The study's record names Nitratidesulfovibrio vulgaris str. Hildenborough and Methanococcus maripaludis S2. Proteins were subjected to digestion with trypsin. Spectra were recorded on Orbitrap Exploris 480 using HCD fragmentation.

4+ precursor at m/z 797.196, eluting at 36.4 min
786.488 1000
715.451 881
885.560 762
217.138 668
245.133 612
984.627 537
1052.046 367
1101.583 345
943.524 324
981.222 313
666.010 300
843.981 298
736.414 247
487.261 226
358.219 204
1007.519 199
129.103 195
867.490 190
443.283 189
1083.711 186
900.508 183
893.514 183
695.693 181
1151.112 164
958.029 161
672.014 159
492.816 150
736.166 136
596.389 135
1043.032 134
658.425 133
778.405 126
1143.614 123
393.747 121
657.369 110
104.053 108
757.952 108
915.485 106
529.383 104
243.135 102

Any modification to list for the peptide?
No, none to report.

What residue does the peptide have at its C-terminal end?
Lysine, i.e. K.

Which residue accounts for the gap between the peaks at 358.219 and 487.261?
For a gap of 129.042, the match is glutamate (E), with residue mass 129.043.

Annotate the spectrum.
y4+ = 529.38, y5+ +E = 658.43, y6+ +G = 715.45, y7+ +A = 786.49, y7++ = 393.75, y8+ +V = 885.56, y8++ = 443.28, y9+ +V = 984.63, y9++ = 492.82, y10+ +V = 1083.71, y15++ = 757.95, y17++ +GD = 843.98, y18++ +V = 893.51, y19++ +E = 958.03, y25+++ = 867.49, y26+++ +V = 900.51, y27+++ +E = 943.52, y28+++ +I = 981.22, y28++++ = 736.17, b2+ +ML = 245.13, b3+ +I = 358.22, b4+ +E = 487.26, b6+ +VA = 657.37, b10+ = 1143.61, b17++ = 915.49, b20++ +TTA = 1052.05, b21++ +V = 1101.58, b22++ +V = 1151.11, y1-H2O+ = 129.10, b19-H2O++ = 1007.52, b20-H2O++ = 1043.03, a2+ = 217.14, int(IE) = 243.14, imm(M) = 104.05, y28++++ isotope = 736.41

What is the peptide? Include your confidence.
MLIEVAKTQEKEVGDGTTTAVVVAGELLRK, 0.99